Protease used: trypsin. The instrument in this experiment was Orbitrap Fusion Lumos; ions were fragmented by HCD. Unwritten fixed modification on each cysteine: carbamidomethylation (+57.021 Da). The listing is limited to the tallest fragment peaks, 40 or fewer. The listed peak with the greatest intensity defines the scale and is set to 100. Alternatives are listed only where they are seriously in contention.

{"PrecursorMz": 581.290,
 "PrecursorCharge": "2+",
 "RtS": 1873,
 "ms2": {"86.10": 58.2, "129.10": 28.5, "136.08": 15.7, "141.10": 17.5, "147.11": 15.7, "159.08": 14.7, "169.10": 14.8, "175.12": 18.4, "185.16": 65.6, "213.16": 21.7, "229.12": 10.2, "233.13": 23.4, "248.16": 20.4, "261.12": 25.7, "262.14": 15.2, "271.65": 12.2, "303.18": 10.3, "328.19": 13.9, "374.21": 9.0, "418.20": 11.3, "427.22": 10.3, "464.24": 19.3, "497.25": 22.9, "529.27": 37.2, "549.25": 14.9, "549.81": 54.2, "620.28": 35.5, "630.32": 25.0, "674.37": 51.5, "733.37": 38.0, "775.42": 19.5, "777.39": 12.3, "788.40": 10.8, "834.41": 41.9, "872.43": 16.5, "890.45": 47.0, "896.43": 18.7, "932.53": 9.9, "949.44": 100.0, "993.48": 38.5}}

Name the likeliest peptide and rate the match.
PAPYIAMGADR [firm, 99%]

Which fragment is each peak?
y1: 175.12
y4: 418.20
y5: 549.25
y6: 620.28
y7: 733.37
y8: 896.43
y9: 993.48
y9^2: 497.25
b2: 169.10
b9: 872.43
a2: 141.10
int(PYI): 374.21
immonium L/I: 86.10
immonium Y: 136.08

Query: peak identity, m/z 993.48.
For m/z 993.48, the assignment is y9: the last 9 residues (PYIAMGADR), charge 1+.

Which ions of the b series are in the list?
b2 and b9.

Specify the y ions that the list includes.
y1, y4, y5, y6, y7, y8 and y9.

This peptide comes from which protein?
Gliding motility protein GldM (CTM58_06745, A0A2G9IHS1), residues 419 to 429; it is shared, with other genes numbering 9.